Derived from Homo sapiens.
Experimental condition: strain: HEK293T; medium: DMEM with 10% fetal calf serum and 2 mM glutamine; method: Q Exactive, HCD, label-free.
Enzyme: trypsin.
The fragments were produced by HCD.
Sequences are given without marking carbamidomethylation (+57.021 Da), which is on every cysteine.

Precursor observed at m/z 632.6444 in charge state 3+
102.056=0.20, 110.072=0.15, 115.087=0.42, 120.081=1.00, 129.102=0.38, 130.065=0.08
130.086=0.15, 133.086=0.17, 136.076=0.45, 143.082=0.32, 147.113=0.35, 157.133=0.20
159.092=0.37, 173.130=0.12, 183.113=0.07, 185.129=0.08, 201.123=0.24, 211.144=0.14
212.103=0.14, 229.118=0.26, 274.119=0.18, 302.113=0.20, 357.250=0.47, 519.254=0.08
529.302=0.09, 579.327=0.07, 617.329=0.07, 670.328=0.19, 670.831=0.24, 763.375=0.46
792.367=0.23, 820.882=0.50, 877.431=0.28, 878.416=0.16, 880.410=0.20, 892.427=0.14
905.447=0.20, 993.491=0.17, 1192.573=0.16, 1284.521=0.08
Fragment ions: 147.113 (y1) | 357.250 (y3) | 529.302 (y5) | 892.427 (y8) | 1192.573 (y11) | 670.328 (y12 2+) | 763.375 (y13 2+) | 820.882 (y14 2+) | 877.431 (y15 2+) | 143.082 (b2) | 129.102 (y1-H2O) | 130.086 (y1-NH3) | 115.087 (a2) | 157.133 (AI-CO internal) | 185.129 (AI internal) | 201.123 (ID-CO internal) | 211.144 (PI internal) | 229.118 (ID internal) | 274.119 (DW-CO internal) | 302.113 (DW internal) | 102.056 (imm(E)) | 120.081 (imm(F)) | 159.092 (imm(W)) | 670.831 (y12 2+ iso1)
Peptide candidates:
1. AAIDWFDGKEFSGN(+0.98)PIK | 0.99
PTMs: deamidation on N14
Molecular formula: C88H126N20O27
Calculated monoisotopic mass: 1894.9101 Da
Precursor mass error: +0.7 ppm
Protein's organism: Homo sapiens